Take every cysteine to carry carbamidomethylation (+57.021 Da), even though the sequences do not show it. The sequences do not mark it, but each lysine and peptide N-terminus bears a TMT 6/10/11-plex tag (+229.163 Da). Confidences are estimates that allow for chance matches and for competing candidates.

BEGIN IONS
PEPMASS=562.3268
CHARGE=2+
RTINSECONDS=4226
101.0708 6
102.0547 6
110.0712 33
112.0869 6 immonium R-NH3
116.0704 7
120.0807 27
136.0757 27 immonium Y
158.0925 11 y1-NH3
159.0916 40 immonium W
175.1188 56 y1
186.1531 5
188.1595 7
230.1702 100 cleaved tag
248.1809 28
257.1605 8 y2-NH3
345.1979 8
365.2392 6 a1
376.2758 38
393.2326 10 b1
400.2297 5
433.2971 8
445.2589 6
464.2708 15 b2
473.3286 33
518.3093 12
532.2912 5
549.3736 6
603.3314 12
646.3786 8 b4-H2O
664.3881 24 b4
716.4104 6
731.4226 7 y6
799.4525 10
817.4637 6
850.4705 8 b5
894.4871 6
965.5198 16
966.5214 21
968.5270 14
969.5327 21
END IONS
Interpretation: YAVTWVR
Assignment confidence: near certain, 98%
Modifications: only the fixed ones; Elemental formula: C51[13C]4H83N12[15N]O12; Theoretical neutral mass: 1122.6389 Da; Precursor error: +0.2 ppm; Explained intensity: 48%; Cleavages seen: 5 of 6; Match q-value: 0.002; Neutral mass: 1122.639 Da; Residues whose order the peaks leave open: V3-T4

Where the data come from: Biological source: Bos taurus. Conditions of this sample: material: serum; time: 12-24 h after calving; mixed groups: retained placenta and physiologic puerperium samples plus pooled internal standard. The protease here was trypsin. MS used: Q Exactive.